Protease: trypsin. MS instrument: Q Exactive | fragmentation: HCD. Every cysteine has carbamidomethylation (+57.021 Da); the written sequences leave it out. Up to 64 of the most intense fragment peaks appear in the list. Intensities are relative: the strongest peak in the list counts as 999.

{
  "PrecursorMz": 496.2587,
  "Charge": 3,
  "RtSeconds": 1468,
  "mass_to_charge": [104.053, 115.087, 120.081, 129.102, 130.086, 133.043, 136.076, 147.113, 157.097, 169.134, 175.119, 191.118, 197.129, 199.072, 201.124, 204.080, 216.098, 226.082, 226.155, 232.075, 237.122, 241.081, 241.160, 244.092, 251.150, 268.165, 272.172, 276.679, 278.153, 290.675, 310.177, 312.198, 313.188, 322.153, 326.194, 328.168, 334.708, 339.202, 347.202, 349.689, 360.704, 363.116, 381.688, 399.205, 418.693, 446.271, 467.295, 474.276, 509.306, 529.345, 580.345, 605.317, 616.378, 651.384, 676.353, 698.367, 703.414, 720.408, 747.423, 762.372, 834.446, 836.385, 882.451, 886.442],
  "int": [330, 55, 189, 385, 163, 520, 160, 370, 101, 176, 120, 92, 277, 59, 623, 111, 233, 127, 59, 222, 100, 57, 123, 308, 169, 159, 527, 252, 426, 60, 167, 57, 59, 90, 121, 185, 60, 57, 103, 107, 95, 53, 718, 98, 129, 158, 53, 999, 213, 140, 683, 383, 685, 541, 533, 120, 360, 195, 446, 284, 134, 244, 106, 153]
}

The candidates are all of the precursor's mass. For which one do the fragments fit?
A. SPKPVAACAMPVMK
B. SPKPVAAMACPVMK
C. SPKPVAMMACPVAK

SPKPVAACAMPVMK, candidate A. Ion types: b and y; matched: 15 for A, 13 for B and 6 for C.

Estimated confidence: high, 99%
Marked peaks:
* 147.113 = y1 +K
* 278.153 = y2 +M
* 474.276 = y4 +PV
* 605.317 = y5 +M
* 676.353 = y6 +A
* 836.385 = y7 +C
* 418.693 = y7²⁺
* 313.188 = b3 +SPK
* 157.097 = b3²⁺
* 509.306 = b5 +PV
* 580.345 = b6 +A
* 290.675 = b6²⁺
* 651.384 = b7 +A
* 326.194 = b7²⁺
* 882.451 = b9 +CA
* 129.102 = y1-H2O
* 130.086 = y1-NH3
* 268.165 = int(PVA)
* 328.168 = int(MPV)
* 339.202 = int(PVAA)
* 363.116 = int(CAM)
* 399.205 = int(AMPV)
* 104.053 = M immonium
* 133.043 = C(cam) immonium
Probable second peptide in the scan: GTMSSGALLR [z=2] - y1 175.119, y5 529.345, y6 616.378, y7 703.414, y8 834.446